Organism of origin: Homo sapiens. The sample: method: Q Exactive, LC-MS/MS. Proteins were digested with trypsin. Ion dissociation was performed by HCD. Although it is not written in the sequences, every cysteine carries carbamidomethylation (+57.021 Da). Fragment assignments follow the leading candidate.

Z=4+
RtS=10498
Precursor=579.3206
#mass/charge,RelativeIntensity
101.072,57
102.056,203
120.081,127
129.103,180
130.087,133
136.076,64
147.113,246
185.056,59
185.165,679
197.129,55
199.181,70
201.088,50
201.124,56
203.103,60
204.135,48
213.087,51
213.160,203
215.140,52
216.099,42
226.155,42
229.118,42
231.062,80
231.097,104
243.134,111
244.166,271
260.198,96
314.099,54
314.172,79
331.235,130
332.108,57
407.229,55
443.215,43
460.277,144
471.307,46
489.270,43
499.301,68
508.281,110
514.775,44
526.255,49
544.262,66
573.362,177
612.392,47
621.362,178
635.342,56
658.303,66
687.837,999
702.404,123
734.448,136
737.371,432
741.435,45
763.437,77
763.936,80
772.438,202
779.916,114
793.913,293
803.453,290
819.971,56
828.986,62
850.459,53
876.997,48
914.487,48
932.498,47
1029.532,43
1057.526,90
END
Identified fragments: 101.072 immonium Q, 102.056 immonium E, 129.103 y1-H2O, 130.087 y1-NH3, 147.113 y1, 185.165 a2, 213.160 b2, 260.198 y2, 314.099 internal DDT-H2O, 314.172 internal IEA, 331.235 y3, 332.108 internal DDT, 443.215 b4, 460.277 y4, 499.301 internal TRLQ, 514.775 b9^2, 526.255 b5-H2O, 544.262 b5, 573.362 y5, 635.342 b11^2, 658.303 b6, 702.404 y6, 763.437 y13-H2O^2, 763.936 y13-H2O^2+i, 772.438 y13^2, 803.453 y7, 819.971 y14-H2O^2, 828.986 y14^2, 876.997 y15-H2O^2, 914.487 y8-H2O, 932.498 y8
Call: VIDDTNITRLQLETEIEALK, 99%
Error: +4.5 ppm
Matched intensity: 49%